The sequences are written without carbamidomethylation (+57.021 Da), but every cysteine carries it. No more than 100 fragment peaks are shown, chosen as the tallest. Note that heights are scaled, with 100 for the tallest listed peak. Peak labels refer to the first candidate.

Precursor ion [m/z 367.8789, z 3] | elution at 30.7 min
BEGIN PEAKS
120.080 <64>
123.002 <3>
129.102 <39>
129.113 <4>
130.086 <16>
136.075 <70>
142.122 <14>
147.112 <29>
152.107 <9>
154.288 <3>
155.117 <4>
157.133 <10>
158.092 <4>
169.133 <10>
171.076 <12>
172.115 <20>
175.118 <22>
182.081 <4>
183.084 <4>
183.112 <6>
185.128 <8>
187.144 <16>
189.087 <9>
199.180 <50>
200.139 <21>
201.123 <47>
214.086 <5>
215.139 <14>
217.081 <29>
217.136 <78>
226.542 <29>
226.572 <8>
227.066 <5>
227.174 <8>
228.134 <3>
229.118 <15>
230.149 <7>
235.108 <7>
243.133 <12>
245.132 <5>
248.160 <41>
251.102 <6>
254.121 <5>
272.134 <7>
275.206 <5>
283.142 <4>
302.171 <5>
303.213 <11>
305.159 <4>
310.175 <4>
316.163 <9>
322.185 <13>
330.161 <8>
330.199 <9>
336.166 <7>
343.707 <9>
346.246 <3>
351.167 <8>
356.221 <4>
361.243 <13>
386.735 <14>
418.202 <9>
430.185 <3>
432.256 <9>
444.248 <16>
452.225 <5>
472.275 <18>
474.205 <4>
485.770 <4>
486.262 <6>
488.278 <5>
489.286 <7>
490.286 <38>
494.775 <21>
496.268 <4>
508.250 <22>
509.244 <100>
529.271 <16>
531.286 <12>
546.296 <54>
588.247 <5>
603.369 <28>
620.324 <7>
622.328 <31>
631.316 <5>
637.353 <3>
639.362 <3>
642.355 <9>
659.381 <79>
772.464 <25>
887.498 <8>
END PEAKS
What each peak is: y1-18 at 129.102, imm(R) at 129.113, y1-17 at 130.086, y1 at 147.112, a2 at 187.144, b2 at 215.139, a3 at 302.171, y2 at 303.213, b3 at 330.161, y5^2 at 330.199, y6^2 at 386.735, y3 at 432.256, y7^2 at 444.248, y8-18^2 at 485.770, y8-17^2 at 486.262, y8^2 at 494.775, y4-17 at 529.271, y4 at 546.296, y5-17 at 642.355, y5 at 659.381, y6 at 772.464, y7 at 887.498
Likeliest peptide: LTDILNERK (confidence 0.99)
Modifications: none | Molecular formula: C47H84N14O16 | Precursor error: -3.7 ppm | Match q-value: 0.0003 | Protein's organism: Fervidobacterium pennivorans

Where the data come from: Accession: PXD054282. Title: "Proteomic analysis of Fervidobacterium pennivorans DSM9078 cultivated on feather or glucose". The sample originates from Fervidobacterium pennivorans DSM 9078. Experimental condition: strain: DSM 9078; genome: CP003260. Digestion was done with trypsin. The instrument in this experiment was Orbitrap Exploris 480.